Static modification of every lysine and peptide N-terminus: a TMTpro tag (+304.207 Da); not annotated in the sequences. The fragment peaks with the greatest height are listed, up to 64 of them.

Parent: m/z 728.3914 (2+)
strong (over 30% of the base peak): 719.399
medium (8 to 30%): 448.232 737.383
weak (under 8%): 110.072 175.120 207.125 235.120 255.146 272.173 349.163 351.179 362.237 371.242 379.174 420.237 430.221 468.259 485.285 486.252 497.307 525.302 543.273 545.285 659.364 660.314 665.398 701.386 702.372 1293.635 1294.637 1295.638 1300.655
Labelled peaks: y1 at 175.120, y2 at 272.173, y3 at 371.242, y4 at 485.285, y6 at 719.399, b1 at 362.237, b2 at 525.302, b4 at 737.383, b6^2 at 486.252, b7^2 at 543.273, y2-NH3 at 255.146, y4-NH3 at 468.259, y6-NH3 at 702.372, a2 at 497.307, internal PH-CO at 207.125, internal PH at 235.120, internal PHN at 349.163, internal HNV at 351.179, internal PHNV at 448.232, internal PHNVP at 545.285, internal PDPHNV at 660.314, H immonium at 110.072
Candidate: GYPDPHNVPR - 99%
PTMs: only the fixed ones
Formula: C59[13C]7H99N17[15N]2O18
Theoretical neutral mass: 1454.7591 Da
Precursor error: +6.3 ppm
Explained intensity: 89%
Backbone bonds with an ion: 7 of 9
Protein match: Nidogen-1 (Nid1, P10493)
Position in protein: 319-328
Organism: Mus musculus
Order not shown by the fragments: P3-D4, P5-H6

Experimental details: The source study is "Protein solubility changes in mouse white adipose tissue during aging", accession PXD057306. Species: Mus musculus. The sample: run type: fraction series; material: white adipose tissue; fraction: basic pH reverse phase fraction 19. Enzyme used for proteolysis: trypsin. Instrument = Q Exactive HF; fragmentation = HCD.